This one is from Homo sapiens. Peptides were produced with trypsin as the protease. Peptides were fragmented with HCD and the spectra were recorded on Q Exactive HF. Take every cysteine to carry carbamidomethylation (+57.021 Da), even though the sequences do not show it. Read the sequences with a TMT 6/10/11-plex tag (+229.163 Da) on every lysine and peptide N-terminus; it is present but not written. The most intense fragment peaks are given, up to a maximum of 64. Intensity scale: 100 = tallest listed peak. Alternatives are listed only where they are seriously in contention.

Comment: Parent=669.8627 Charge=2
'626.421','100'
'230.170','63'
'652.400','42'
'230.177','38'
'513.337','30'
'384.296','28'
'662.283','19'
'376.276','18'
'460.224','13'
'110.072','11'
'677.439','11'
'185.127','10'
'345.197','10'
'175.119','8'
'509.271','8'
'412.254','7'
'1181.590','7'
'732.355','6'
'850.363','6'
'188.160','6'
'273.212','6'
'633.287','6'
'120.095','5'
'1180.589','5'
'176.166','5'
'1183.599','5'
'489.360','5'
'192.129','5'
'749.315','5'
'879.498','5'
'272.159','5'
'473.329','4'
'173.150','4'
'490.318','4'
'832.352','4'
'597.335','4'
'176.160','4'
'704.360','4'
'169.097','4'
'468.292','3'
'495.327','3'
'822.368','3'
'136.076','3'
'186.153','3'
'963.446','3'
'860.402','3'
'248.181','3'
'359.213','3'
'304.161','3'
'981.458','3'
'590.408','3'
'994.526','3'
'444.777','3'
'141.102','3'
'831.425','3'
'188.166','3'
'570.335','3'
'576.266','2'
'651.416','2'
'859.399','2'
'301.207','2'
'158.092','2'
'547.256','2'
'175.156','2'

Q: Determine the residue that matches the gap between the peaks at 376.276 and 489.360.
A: With a residue mass of 113.084, leucine or isoleucine (L/I) matches the gap of 113.084.

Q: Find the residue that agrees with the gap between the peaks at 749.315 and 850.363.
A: Between the peaks lies a gap of 101.048, matching threonine (T), for which the residue mass is 101.048.

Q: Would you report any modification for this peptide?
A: None.

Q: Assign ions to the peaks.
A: {"y(1) +K": 376.276, "y(2) +L": 489.360, "y(3) +T": 590.408, "y(4) +S": 677.439, "y(6) +SD": 879.498, "y(7) +D": 994.526, "b(1) +D": 345.197, "b(2) +D": 460.224, "b(3) +S": 547.256, "b(4) +D": 662.283, "b(5) +S": 749.315, "b(6) +T": 850.363, "b(7) +L": 963.446, "b(6)-H2O": 832.352, "a(6)": 822.368, "whole tag": 230.170}

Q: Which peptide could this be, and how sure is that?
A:
1. DDSDSTLK	99%

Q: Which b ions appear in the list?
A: b1, b2, b3, b4, b5, b6 and b7.

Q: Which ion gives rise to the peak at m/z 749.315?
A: m/z 749.315 is labelled b(5), which refers to the first 5 residues (DDSDS), charge 1+.

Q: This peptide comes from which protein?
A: Symplekin (SYMPK, Q92797), residues 351 to 358.